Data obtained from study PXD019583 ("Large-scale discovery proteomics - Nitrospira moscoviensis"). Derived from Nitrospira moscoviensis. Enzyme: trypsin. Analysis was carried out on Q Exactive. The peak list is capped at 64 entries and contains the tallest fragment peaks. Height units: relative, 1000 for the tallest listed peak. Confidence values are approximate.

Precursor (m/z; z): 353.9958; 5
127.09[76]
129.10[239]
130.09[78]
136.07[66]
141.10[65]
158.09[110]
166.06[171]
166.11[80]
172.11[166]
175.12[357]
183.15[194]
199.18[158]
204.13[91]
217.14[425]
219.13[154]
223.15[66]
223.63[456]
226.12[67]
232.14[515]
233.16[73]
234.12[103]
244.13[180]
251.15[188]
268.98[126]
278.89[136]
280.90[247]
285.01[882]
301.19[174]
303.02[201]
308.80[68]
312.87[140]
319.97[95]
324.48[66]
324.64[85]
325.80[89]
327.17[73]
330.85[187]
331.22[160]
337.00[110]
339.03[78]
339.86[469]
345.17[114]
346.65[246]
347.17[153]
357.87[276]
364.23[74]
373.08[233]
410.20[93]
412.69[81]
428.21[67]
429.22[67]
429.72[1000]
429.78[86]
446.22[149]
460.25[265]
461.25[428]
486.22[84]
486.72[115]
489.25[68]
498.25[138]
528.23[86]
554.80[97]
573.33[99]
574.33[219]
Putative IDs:
1. KDTTVIIHPLSDDRR: very strong
PTMs: none; Chemical formula: C75H128N24O25; Bonds covered: 9 of 14; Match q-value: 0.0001; Protein's organism: Nitrospira moscoviensis; Observed mass: 1764.943 Da
Peaks accounted for:
158.09 → y(1)-NH3
166.11 → y(2)^2
175.12 → y(1)
223.63 → y(3)^2
226.12 → b(2)-H2O
244.13 → b(2)
327.17 → b(3)-H2O
331.22 → y(2)
345.17 → b(3)
364.23 → int. IIH
428.21 → b(4)-H2O
429.22 → y(3)-NH3
429.72 → y(7)^2
446.22 → b(4)
489.25 → y(8)-H2O^2
498.25 → y(8)^2
528.23 → int. PLSDD
554.80 → y(9)^2